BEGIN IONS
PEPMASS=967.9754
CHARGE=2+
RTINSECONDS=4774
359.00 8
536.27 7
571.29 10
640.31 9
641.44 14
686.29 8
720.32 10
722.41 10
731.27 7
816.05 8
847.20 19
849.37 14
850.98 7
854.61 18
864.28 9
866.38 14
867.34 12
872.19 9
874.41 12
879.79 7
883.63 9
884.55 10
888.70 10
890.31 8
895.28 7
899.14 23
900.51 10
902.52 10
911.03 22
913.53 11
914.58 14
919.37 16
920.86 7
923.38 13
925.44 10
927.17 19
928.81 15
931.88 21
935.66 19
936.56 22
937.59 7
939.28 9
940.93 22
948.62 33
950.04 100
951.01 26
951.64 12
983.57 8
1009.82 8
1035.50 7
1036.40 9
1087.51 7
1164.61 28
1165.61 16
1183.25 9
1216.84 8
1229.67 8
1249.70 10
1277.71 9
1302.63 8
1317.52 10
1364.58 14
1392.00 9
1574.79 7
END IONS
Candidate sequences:
1. LEGPFNIESVM[Dioxidation]DPIDVK | fairly high
Formula: C85H135N19O30S
Theoretical neutral mass: 1933.9343 Da
Intensity explained: 24%
Backbone bonds with an ion: 9 of 16
Order not fixed by the main ion series: L1-E2, G3-N6, P13-I14, D15-K17
Matched peaks:
y5: 571.29
b6-H2O: 640.31
b6-NH3: 641.44
y6: 686.29
y15(2+): 847.20
y7: 849.37
b8: 900.51
y8: 948.62
y9: 1035.50
y10: 1164.61
y10+i: 1165.61
b11: 1249.70
y11: 1277.71
b12: 1364.58
b14: 1574.79

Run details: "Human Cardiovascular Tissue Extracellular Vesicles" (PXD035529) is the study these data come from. Proteins were subjected to digestion with trypsin. MS/MS on Orbitrap Fusion Lumos, fragmentation by CID. The fragment scans are low resolution (about ±0.5 m/z).